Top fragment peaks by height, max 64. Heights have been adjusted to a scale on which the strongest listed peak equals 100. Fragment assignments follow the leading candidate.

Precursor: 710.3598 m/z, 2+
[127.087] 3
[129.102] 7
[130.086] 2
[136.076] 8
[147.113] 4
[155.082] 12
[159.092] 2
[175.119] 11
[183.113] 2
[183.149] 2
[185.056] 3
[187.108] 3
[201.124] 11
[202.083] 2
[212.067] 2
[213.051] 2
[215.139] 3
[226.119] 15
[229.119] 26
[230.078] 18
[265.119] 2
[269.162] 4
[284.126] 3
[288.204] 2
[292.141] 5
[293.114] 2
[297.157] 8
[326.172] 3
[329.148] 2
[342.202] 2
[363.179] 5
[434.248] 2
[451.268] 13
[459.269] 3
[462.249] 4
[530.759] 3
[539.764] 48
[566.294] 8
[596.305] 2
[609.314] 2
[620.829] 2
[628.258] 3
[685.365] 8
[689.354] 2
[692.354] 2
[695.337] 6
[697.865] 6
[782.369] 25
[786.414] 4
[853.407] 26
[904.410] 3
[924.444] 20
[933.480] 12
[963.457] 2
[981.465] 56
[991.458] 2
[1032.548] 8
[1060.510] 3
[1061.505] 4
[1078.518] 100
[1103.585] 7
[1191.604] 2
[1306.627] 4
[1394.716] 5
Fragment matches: int PG-CO = 127.087 | immonium Y = 136.076 | int PG = 155.082 | y1 = 175.119 | a2 = 201.124 | int PGA = 226.119 | b2 = 229.119 | y2 = 288.204 | int PGAA = 297.157 | int DIP = 326.172 | b3 = 342.202 | y3 = 451.268 | y10-H2O 2+ = 530.759 | y10 2+ = 539.764 | y4 = 566.294 | y11 2+ = 596.305 | y5 = 695.337 | y6 = 782.369 | y7 = 853.407 | y8 = 924.444 | y9-H2O = 963.457 | y9 = 981.465 | y10-H2O = 1060.510 | y10-H2O isotope = 1061.505 | y10 = 1078.518 | y11 = 1191.604 | y12 = 1306.627
Candidates, best first:
#1 IDIPGAASEDYIR (0.99)
Theoretical neutral mass: 1418.7042 Da | Intensity explained: 73% | Cleavages seen: 12 of 12 | Residues whose order the peaks leave open: none

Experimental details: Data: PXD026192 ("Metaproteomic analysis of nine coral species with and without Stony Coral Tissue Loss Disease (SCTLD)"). Conditions of this sample: organism: Pseudodiploria clivosa; material: coral nubbin (tissue with skeleton). Enzymatic digestion was performed using trypsin. Acquisition instrument: Orbitrap Fusion Lumos.